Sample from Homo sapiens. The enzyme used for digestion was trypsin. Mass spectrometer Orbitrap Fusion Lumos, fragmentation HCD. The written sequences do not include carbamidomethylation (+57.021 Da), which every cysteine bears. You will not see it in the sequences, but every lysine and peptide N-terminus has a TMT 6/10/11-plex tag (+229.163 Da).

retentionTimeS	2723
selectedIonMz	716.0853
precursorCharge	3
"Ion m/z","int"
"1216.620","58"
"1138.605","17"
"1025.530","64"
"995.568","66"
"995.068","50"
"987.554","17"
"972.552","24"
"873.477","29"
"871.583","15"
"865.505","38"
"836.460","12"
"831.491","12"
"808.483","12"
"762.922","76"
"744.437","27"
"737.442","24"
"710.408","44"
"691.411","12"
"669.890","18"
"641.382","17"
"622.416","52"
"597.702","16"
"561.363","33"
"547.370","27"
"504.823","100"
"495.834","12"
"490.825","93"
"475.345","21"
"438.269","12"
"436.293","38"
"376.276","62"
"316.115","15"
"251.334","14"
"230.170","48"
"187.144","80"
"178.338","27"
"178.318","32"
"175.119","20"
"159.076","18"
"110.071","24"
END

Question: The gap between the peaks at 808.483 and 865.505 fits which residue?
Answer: Observed 57.022, residue mass 57.021, matched to glycine (G).

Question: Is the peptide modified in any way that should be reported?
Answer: None.

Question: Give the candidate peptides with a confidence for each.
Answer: GKLNHLCGADFVK (confidence 0.99)

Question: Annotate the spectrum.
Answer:
ion	m/z
y1	376.276
y2	475.345
y3	622.416
y4	737.442
y5	808.483
y6	865.505
y7	1025.530
y8	1138.605
b4	871.583
b4²⁺	436.293
b5²⁺	504.823
b6²⁺	561.363
b7²⁺	641.382
b8²⁺	669.890
b10²⁺	762.922
b11²⁺	836.460
precursor-NH3³⁺	710.408
Imm-H	110.071
cleaved tag	230.170